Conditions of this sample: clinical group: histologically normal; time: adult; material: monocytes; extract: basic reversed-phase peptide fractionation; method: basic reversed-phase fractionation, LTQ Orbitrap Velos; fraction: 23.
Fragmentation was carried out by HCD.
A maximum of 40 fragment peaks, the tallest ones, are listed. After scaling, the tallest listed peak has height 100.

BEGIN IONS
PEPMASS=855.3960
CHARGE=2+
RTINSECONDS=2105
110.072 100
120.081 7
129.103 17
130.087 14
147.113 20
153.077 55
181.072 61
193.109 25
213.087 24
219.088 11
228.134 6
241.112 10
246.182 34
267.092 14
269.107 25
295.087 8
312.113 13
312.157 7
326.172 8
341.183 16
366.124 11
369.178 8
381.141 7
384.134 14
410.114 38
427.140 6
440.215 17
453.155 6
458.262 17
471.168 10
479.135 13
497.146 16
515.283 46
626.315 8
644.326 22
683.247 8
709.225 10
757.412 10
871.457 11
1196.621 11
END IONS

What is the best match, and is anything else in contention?
(carb)-HMDSPDINIEGPDVK
Match probability: 99%

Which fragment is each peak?
Imm-H = 110.072; y1-H2O+ = 129.103; y1-NH3+ = 130.087; y1+ = 147.113; a1+ = 153.077; b1+ = 181.072; internal PD = 213.087; internal IN = 228.134; y2+ = 246.182; b2+ = 312.113; internal PDV = 312.157; internal PDI = 326.172; internal GPDV = 369.178; b3+ = 427.140; internal PDIN = 440.215; y4+ = 458.262; y5+ = 515.283; y6-H2O+ = 626.315; y6+ = 644.326; y7+ = 757.412; y8+ = 871.457; y11+ = 1196.621